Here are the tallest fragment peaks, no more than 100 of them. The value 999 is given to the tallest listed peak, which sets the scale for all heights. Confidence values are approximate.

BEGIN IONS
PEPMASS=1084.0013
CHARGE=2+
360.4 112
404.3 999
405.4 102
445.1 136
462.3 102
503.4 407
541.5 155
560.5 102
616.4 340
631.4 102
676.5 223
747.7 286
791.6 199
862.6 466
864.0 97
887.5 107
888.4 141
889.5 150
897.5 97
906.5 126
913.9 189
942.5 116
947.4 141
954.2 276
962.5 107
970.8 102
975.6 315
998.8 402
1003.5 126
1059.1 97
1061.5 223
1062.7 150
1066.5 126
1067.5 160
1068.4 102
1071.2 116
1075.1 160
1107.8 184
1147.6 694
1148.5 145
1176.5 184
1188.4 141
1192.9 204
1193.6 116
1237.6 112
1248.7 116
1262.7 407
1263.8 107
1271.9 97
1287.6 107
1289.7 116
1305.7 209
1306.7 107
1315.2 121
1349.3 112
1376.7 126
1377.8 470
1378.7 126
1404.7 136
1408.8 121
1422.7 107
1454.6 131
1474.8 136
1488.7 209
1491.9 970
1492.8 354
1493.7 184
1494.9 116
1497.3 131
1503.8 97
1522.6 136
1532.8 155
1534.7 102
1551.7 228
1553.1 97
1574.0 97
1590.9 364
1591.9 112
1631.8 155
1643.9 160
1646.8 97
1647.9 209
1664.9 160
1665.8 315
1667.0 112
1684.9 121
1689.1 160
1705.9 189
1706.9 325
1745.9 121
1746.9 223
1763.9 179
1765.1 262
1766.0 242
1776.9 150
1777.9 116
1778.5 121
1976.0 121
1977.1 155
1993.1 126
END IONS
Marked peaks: 404.3 (y3 +TQR), 503.4 (y4 +V), 616.4 (y5 +L), 747.7 (y6 +M), 862.6 (y7 +D), 975.6 (y8 +L), 1147.6 (y10 +GD), 1262.7 (y11 +D), 1376.7 (y12 +N), 1491.9 (y13 +D), 1590.9 (y14 +V), 1705.9 (y15 +D), 1776.9 (y16 +A), 462.3 (b5), 676.5 (b7 +DV), 791.6 (b8 +D), 1305.7 (b13), 1551.7 (b15 +DM), 1664.9 (b16 +L), 1763.9 (b17 +V), 1993.1 (b19 +TQ), 1474.8 (y13-NH3), 887.5 (b9-H2O), 888.4 (b9-NH3), 1003.5 (b10-NH3), 1287.6 (b13-H2O), 1534.7 (b15-NH3), 1646.8 (b16-H2O), 1647.9 (b16-NH3), 1745.9 (b17-H2O), 1746.9 (b17-NH3), 1976.0 (b19-NH3), 1075.1 (prec-H2O^2+), 405.4 (y3 13C), 1148.5 (y10 13C), 1263.8 (y11 13C), 1306.7 (b13 13C), 1492.8 (y13 13C), 1591.9 (y14 13C), 1777.9 (y16 13C), 1977.1 (b19-NH3 13C)
Shortlist:
1) TAAFADVDNDGDLDMLVTQR [99%]
Monoisotopic mass: 2165.9899 Da
Explained intensity: 52%
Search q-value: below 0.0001
Order not fixed by the main ion series: T1-F4, G11-D12, T18-Q19

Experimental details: The study's record names Bathymodiolus thermophilus and Bathymodiolus azoricus. Experimental condition: material: gill tissue. Protease used: trypsin. The fragment scans are low resolution (about ±0.5 m/z).